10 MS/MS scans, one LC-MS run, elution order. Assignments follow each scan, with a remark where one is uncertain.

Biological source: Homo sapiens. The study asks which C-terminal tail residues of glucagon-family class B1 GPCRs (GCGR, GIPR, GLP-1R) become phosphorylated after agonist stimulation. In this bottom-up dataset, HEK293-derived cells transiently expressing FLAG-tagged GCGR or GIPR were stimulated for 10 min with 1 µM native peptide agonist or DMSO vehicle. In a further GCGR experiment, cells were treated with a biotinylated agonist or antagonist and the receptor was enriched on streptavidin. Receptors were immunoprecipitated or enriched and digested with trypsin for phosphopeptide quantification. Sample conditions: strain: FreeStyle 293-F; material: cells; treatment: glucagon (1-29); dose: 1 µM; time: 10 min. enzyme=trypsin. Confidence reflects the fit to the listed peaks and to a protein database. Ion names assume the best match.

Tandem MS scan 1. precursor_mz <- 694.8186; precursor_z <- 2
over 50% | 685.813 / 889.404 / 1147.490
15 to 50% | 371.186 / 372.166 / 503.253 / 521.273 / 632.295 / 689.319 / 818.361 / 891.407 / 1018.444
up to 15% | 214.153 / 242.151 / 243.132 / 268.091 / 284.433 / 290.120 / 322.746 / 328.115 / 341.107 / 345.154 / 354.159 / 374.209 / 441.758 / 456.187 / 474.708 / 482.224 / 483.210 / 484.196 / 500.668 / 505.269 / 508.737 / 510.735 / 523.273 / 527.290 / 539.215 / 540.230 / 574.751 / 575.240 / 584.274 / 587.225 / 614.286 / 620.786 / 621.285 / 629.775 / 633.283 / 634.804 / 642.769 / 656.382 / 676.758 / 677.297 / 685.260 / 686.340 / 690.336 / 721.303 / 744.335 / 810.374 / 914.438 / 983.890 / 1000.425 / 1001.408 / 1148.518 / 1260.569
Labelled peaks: 214.153 is a2 | 242.151 is b2 | 243.132 is internal-LE | 354.159 is b3-17 | 371.186 is b3 | 374.209 is y3 | 482.224 is b4-18 | 483.210 is b4-17 | 503.253 is y4 | 614.286 is y5-18 | 632.295 is y5 | 685.813 is parent-18^2 | 818.361 is y6 | 889.404 is y7 | 1000.425 is y8-18 | 1001.408 is y8-17 | 1018.444 is y8 | 1147.490 is y9 | 1260.569 is y10
Possible identities:
* QLEEAE(+57.02)EEAQR	0.55
* QLEEAEE(+57.02)EAQR	0.20

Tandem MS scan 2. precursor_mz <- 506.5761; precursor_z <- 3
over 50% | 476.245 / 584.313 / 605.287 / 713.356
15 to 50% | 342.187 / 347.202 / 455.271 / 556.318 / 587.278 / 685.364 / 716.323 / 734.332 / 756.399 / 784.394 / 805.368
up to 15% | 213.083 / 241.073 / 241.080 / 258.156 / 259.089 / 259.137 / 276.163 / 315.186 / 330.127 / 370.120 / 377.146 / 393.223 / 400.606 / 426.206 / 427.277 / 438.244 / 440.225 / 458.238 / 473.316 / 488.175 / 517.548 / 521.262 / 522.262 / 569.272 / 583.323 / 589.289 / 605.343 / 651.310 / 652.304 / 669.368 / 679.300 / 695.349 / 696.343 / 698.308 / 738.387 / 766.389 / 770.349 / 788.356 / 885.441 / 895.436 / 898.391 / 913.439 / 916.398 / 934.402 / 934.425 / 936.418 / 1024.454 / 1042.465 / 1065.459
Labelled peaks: 241.080 is internal-EE-18 | 258.156 is y2-18 | 259.089 is internal-EE | 259.137 is y2-17 | 276.163 is y2 | 330.127 is internal-EEA | 342.187 is b2 | 347.202 is y3 | 427.277 is a3 | 438.244 is b3-17 | 455.271 is b3 | 458.238 is y4-18 | 476.245 is y4 | 556.318 is a4 | 584.313 is b4 | 587.278 is y5-18 | 605.287 is y5 | 685.364 is a5 | 695.349 is b5-18 | 713.356 is b5 | 716.323 is y6-18 | 734.332 is y6 | 756.399 is a6 | 766.389 is b6-18 | 784.394 is b6 | 805.368 is y7 | 885.441 is a7 | 895.436 is b7-18 | 913.439 is b7 | 916.398 is y8-18 | 934.402 is y8 | 1024.454 is b8-18 | 1042.465 is b8
Possible identities:
* (+57.02)-RQLEEAEEEATR	0.70

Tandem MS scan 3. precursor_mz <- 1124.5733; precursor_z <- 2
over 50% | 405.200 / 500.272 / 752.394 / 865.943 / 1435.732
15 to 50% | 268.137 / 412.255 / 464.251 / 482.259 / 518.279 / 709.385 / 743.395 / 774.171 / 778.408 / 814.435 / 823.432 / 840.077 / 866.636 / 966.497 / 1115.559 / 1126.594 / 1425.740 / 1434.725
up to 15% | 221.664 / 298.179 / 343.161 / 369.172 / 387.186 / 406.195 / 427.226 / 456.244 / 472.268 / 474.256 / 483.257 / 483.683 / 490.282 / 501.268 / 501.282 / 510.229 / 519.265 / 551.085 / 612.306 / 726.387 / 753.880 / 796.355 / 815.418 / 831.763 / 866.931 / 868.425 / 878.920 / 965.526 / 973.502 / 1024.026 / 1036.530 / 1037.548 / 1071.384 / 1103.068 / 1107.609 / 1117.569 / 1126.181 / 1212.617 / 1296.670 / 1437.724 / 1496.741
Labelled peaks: 298.179 is y3-17 | 343.161 is internal-EAAA | 387.186 is b4-18 | 405.200 is b4 | 412.255 is y4 | 500.272 is b5-18 | 518.279 is b5 | 743.395 is b7 | 752.394 is y7 | 814.435 is b8 | 823.432 is y8 | 865.943 is y18^2 | 1036.530 is y11 | 1115.559 is parent-18^2 | 1212.617 is b12 | 1425.740 is b15 | 1434.725 is y15 | 1435.732 is y15 13C | 1496.741 is b16
Possible identities:
* TTTTLPQAPTEAAAAAPQDPAPK	0.90

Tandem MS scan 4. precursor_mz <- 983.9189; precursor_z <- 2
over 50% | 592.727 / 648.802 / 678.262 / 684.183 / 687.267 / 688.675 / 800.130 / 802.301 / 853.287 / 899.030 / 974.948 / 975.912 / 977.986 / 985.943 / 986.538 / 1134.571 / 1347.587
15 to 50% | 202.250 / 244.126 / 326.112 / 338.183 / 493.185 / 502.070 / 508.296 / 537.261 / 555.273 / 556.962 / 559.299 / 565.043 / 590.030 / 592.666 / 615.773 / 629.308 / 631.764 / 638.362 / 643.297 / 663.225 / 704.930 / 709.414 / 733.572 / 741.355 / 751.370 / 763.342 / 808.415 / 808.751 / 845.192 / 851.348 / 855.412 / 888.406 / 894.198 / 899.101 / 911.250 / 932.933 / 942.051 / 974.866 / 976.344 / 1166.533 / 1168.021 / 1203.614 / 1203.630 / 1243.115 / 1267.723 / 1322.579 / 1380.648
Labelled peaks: 244.126 is y2-17 | 493.185 is b4 | 537.261 is y4 | 592.727 is b10-18^2 | 687.267 is b5 | 802.301 is b6
Possible identities:
* DTFEH(+57.02)DPSESIDEFNK	0.20
* (+57.02)-DTFEHDPSESIDEFNK	0.05
* DTFE(+57.02)HDPSESIDEFNK	0.05

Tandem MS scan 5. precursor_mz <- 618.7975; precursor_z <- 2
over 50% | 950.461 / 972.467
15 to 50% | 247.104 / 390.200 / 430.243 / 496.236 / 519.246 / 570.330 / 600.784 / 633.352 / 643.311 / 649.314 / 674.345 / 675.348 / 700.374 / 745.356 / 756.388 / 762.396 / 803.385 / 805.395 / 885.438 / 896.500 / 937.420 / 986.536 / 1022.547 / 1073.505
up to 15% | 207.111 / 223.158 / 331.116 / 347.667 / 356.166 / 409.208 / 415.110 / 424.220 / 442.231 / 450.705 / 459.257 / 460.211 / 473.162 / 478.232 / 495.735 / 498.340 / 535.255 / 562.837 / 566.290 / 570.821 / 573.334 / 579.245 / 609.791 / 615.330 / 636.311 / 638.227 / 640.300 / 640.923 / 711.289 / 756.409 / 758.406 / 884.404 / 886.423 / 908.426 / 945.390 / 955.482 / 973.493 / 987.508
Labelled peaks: 247.104 is b2-18 | 390.200 is internal-ELF | 424.220 is internal-LFY | 478.232 is y4-18 | 496.236 is y4 | 609.791 is parent-18^2 | 643.311 is y5 | 756.388 is y6 | 885.438 is y7 | 972.467 is y8 | 1073.505 is y9
Possible identities:
* YTSELFYEGK	0.99

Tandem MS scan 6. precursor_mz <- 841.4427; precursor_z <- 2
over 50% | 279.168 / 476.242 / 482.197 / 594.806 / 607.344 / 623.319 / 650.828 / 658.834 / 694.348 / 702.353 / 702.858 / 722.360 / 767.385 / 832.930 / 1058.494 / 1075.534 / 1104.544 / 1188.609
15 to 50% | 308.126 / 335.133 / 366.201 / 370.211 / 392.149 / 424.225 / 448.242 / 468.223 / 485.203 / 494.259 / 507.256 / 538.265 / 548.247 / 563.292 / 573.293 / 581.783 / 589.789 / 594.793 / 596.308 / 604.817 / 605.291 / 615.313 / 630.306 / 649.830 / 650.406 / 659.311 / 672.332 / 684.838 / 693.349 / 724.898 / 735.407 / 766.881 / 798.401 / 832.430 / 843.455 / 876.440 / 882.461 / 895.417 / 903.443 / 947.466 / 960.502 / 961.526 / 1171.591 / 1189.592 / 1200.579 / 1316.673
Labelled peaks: 279.168 is y2 | 366.201 is y3 | 476.242 is y5-18 | 494.259 is y5 | 538.265 is b12^2 | 594.806 is b13^2 | 607.344 is y6 | 623.319 is b14^2 | 649.830 is b15-18^2 | 658.834 is b15^2 | 693.349 is b16-18^2 | 702.353 is b16^2 | 702.858 is b16^2 13C | 722.360 is b8 | 735.407 is y7 | 766.881 is b17-18^2 | 767.385 is b17-17^2 | 832.430 is parent-18^2 | 832.930 is parent-17^2 | 876.440 is b10 | 947.466 is b11 | 960.502 is y10 | 1058.494 is b12-17 | 1075.534 is b12 | 1171.591 is b13-17 | 1188.609 is b13 | 1316.673 is b15
Possible identities:
* QHLGATGGPGAQLGASFL	0.80

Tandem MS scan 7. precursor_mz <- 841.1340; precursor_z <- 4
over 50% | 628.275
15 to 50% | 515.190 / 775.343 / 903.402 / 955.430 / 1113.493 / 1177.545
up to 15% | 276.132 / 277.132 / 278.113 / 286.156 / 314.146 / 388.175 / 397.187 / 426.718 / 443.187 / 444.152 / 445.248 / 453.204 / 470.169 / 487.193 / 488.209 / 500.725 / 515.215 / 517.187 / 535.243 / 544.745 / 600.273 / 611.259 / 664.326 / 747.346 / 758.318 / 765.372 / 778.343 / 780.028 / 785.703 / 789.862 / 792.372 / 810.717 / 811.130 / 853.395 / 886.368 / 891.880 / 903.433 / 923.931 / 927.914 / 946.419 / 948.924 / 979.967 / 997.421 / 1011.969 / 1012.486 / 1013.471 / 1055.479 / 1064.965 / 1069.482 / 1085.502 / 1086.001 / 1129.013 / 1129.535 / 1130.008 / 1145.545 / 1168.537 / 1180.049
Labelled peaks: 444.152 is b3 | 487.193 is a4 | 515.190 is b4 | 628.275 is b5 | 747.346 is a6 | 775.343 is b6 | 886.368 is b7-17 | 903.402 is b7
Possible identities:
* (+57.02)-C(+57.02)PEALFQPC(+57.02)FLGMESC(+57.02)GIHETTFNSIMK	0.40

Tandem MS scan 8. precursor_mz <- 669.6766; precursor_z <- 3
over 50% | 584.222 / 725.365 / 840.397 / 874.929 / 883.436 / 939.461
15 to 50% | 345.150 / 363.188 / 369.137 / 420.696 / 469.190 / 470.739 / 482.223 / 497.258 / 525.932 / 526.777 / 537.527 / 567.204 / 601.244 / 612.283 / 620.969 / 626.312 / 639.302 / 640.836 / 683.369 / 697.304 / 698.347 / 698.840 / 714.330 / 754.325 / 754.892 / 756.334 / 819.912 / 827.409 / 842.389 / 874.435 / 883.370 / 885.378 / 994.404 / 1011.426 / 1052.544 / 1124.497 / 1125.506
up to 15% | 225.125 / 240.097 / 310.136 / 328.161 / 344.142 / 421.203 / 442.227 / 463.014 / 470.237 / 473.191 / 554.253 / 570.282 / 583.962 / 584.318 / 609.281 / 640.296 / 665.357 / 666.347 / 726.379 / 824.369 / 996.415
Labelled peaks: 225.125 is b2-17 | 344.142 is internal-LDD | 363.188 is y5^2 | 420.696 is y6^2 | 470.237 is y7^2 | 473.191 is internal-ELDD | 482.223 is b4-17 | 497.258 is y3 | 526.777 is y8^2 | 612.283 is y4 | 640.836 is y10^2 | 698.347 is y11^2 | 725.365 is y5 | 754.892 is y12^2 | 824.369 is b7-18 | 840.397 is y6 | 842.389 is b7 | 874.435 is y14-18^2 | 874.929 is y14-17^2 | 883.436 is y14^2 | 939.461 is y7 | 1052.544 is y8
Possible identities:
* LQQELDDLLVDLDH(+57.02)QR	0.70

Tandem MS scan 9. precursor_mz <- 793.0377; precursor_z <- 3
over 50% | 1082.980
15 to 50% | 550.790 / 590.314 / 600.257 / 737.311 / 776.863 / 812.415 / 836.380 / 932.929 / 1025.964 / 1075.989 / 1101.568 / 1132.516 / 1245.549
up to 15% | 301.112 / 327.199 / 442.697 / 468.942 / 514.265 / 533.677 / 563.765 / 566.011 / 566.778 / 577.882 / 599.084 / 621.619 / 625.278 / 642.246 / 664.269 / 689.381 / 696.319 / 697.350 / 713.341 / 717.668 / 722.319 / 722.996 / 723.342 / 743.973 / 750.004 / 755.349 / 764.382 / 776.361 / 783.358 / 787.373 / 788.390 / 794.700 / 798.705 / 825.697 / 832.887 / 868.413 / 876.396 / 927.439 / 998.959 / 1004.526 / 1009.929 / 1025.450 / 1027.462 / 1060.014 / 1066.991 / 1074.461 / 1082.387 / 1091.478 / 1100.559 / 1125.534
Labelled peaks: none made
Possible identities: unknown

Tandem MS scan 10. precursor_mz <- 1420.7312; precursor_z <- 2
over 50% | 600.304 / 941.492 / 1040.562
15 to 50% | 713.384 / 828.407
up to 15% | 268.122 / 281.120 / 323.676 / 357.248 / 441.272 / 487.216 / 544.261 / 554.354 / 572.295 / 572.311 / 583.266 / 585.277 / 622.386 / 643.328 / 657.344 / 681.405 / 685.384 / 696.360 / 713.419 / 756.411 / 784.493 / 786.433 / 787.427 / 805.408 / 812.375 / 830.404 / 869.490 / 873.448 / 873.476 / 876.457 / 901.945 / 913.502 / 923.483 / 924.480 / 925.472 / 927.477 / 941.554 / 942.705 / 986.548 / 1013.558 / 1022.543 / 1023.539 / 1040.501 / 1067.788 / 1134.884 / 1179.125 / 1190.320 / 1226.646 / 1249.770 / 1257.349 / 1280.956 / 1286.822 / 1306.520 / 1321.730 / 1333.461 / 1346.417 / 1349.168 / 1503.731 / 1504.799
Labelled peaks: 357.248 is y3 | 441.272 is internal-IDLV | 487.216 is b4 | 583.266 is b5-17 | 600.304 is b5 | 685.384 is a6 | 696.360 is b6-17 | 713.384 is b6 | 786.433 is y7 | 828.407 is b7 | 873.476 is y8 | 913.502 is a8 | 923.483 is b8-18 | 941.492 is b8 | 986.548 is y9 | 1022.543 is b9-18 | 1023.539 is b9-17 | 1040.562 is b9 | 1503.731 is y13
Possible identities:
* (+57.02)-NLSDLIDLVPSLC(+57.02)EDLLSSVDQPLK	0.40